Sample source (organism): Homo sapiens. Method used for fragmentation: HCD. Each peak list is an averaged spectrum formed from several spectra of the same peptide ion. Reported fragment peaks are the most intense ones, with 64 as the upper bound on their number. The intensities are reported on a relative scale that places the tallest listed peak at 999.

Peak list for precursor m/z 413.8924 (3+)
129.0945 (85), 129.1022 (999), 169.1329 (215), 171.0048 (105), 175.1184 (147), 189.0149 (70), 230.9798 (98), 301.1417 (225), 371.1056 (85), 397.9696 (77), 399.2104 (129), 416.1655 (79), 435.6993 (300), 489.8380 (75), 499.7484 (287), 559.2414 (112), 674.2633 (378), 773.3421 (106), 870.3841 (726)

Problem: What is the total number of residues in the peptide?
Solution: 10 residues in total.

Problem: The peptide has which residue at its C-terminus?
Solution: Arginine (R)

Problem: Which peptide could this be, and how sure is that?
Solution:
  IKKPVDC(+57.02)SHR	0.99

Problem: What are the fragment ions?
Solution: 175.1184: y1, 399.2104: y3, 435.6993: y7^2, 499.7484: y8^2, 559.2414: y4, 674.2633: y5, 773.3421: y6, 870.3841: y7

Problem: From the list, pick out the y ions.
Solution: y1, y3, y4, y5, y6, y7 and y8.

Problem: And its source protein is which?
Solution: Alpha-2-macroglobulin-like protein 1 (A2ML1, A8K2U0), residues 688 to 697.

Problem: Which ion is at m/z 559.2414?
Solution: m/z 559.2414 represents y4, namely the last 4 residues (CSHR), charge 1+.